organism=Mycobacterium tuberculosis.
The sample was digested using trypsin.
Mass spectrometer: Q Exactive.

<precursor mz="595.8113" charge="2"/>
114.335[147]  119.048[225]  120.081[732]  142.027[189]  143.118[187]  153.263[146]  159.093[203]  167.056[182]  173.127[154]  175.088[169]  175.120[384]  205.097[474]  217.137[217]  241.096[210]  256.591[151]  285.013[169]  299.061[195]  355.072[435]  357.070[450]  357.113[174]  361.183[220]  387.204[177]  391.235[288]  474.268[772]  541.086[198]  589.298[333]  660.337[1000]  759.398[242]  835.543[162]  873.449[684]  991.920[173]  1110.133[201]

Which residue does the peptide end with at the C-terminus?
Arginine, R.

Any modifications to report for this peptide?
No modification to report.

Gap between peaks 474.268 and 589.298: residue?
Peak-to-peak difference 115.030; matches aspartate (D), residue mass 115.027.

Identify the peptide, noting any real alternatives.
* FGINVADIGER: 0.99

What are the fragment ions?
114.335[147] [none]  119.048[225] [none]  120.081[732] [imm(F)]  142.027[189] [none]  143.118[187] [none]  153.263[146] [none]  159.093[203] [none]  167.056[182] [none]  173.127[154] [none]  175.088[169] [none]  175.120[384] [y1]  205.097[474] [b2]  217.137[217] [none]  241.096[210] [none]  256.591[151] [none]  285.013[169] [none]  299.061[195] [none]  355.072[435] [none]  357.070[450] [none]  357.113[174] [none]  361.183[220] [y3]  387.204[177] [none]  391.235[288] [none]  474.268[772] [y4]  541.086[198] [none]  589.298[333] [y5]  660.337[1000] [y6]  759.398[242] [y7]  835.543[162] [none]  873.449[684] [y8]  991.920[173] [none]  1110.133[201] [none]

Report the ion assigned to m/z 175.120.
What appears at m/z 175.120 is y1, namely the last residue (R), charge 1+.